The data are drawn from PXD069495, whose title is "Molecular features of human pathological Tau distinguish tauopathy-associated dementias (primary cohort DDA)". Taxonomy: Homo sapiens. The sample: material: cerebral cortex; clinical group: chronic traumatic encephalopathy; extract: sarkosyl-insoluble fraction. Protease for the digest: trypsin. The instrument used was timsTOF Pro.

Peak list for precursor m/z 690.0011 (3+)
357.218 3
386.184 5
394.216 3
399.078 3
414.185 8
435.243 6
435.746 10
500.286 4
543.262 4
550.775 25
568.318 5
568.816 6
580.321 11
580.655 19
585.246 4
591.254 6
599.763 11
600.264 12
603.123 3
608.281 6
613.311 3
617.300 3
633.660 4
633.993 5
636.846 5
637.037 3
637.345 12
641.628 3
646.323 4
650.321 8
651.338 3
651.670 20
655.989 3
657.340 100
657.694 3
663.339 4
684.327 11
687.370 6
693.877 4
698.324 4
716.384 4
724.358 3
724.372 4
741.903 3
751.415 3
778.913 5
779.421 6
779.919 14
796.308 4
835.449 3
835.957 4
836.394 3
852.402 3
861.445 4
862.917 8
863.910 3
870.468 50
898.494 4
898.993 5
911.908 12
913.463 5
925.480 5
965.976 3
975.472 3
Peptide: C[+71.0371]GS[+79.9663]LGNIHHKPGGGQVEVK
Est. probability: 95%
Not ruled out: nothing close
Modified residues: propionamide on C1 and phosphorylation on S3
Calculated monoisotopic mass: 2066.9721 Da
Precursor mass error: +4.5 ppm
Bond coverage: 7 of 18
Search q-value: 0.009
Species: Homo sapiens
Residues whose order the peaks leave open: C1-S3, G5-I7, H9-K10, P11-G12, G13-E17, V18-K19
Marked peaks:
357.218 3 y3-H2O
386.184 5 ?
394.216 3 ?
399.078 3 b3
414.185 8 b4-H3PO4
435.243 6 ?
435.746 10 y9^2+
500.286 4 ?
543.262 4 ?
550.775 25 b10-H3PO4^2+
568.318 5 y11^2+
568.816 6 y11^2+ iso1
580.321 11 ?
580.655 19 ?
585.246 4 b6-H3PO4
591.254 6 b10-NH3^2+
599.763 11 b10^2+
600.264 12 b10^2+ iso1
603.123 3 ?
608.281 6 ?
613.311 3 ?
617.300 3 ?
633.660 4 ?
633.993 5 ?
636.846 5 y12^2+
637.037 3 ?
637.345 12 ?
641.628 3 ?
646.323 4 ?
650.321 8 ?
651.338 3 ?
651.670 20 ?
655.989 3 ?
657.340 100 precursor-H3PO4^3+
657.694 3 ?
663.339 4 ?
684.327 11 precursor-NH3^3+
687.370 6 ?
693.877 4 ?
698.324 4 b7-H3PO4
716.384 4 y7
724.358 3 ?
724.372 4 ?
741.903 3 y14-NH3^2+
751.415 3 ?
778.913 5 y15^2+
779.421 6 y15^2+ iso1
779.919 14 ?
796.308 4 b7
835.449 3 y16^2+
835.957 4 y16^2+ iso1
836.394 3 ?
852.402 3 ?
861.445 4 ?
862.917 8 b17-H3PO4^2+
863.910 3 ?
870.468 50 y9
898.494 4 y18-H3PO4^2+
898.993 5 y18-H3PO4^2+ iso1
911.908 12 b17^2+
913.463 5 ?
925.480 5 ?
965.976 3 ?
975.472 3 ?